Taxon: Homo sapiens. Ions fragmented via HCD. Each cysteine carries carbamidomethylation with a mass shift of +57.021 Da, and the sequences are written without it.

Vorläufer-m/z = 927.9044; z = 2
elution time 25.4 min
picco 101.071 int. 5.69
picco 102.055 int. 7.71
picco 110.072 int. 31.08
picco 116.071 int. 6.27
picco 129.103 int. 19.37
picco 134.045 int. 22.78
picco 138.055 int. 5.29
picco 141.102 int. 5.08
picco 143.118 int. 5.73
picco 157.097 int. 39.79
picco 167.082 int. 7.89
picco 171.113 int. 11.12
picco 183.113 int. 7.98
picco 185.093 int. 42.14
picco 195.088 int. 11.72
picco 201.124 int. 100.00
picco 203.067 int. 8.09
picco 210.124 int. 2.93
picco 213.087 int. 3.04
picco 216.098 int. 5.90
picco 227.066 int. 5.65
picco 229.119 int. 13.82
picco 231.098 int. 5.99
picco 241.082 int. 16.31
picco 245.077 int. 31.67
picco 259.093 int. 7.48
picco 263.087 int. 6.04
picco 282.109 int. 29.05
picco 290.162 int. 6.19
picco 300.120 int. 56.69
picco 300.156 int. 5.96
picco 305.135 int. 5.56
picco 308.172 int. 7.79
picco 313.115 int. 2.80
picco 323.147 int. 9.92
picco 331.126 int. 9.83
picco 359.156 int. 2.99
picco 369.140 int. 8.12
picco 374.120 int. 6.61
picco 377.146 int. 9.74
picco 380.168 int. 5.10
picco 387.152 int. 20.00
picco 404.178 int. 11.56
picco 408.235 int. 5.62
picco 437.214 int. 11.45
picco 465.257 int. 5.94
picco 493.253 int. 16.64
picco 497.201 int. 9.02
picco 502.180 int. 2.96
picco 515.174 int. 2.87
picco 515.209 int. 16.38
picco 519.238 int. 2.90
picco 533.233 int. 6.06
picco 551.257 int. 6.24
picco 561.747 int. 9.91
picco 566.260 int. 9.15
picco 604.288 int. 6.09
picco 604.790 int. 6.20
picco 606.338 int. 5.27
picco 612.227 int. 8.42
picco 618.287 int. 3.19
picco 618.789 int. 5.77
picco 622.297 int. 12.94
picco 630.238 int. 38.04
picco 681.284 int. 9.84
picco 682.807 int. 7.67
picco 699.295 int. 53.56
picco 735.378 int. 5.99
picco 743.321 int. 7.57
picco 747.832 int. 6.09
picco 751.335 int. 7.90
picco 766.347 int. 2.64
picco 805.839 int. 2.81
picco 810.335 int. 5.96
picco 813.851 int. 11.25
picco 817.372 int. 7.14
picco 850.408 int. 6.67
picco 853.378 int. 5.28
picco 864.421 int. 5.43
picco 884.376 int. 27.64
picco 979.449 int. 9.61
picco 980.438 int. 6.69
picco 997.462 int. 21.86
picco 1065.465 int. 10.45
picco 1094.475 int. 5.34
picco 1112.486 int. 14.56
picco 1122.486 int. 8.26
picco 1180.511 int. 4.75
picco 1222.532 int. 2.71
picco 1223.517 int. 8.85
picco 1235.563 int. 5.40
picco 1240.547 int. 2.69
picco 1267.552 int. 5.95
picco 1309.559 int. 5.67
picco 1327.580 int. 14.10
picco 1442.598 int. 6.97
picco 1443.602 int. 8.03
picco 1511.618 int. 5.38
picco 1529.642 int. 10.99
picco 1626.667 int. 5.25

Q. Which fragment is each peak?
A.
101.071: Q immonium
102.055: E immonium
110.072: H immonium
134.045: y1
201.124: a2
229.119: b2
245.077: y2-H2O
263.087: y2
282.109: int. PSD-H2O
300.120: int. PSD
300.156: int. GLE
308.172: int. HGL
313.115: int. DSQ-H2O
323.147: int. GQH
331.126: int. DSQ
374.120: y3-H2O
380.168: int. GQHG
387.152: int. PSDS
437.214: int. HGLE
515.209: int. PSDSQ
630.238: int. PSDSQD
681.284: y6-H2O
699.295: y6
743.321: b7
810.335: y7-NH3
813.851: y15++
884.376: y8
979.449: y9-H2O
980.438: y9-NH3
997.462: y9
1094.475: y10-H2O
1112.486: y10
1222.532: y11-H2O
1223.517: y11-NH3
1240.547: y11
1309.559: y12-H2O
1327.580: y12
1442.598: y13
1443.602: y13 isotope
1511.618: y14-H2O
1529.642: y14

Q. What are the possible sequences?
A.
- N[+0.9840]LPSDSQDLGQHGLEED	99%

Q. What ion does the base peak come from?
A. At m/z 201.124 the ion is a2, which denotes the first 2 residues (NL), charge 1+, minus CO.

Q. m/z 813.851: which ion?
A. m/z 813.851 is due to y15++, that is, the last 15 residues (PSDSQDLGQHGLEED), charge 2+.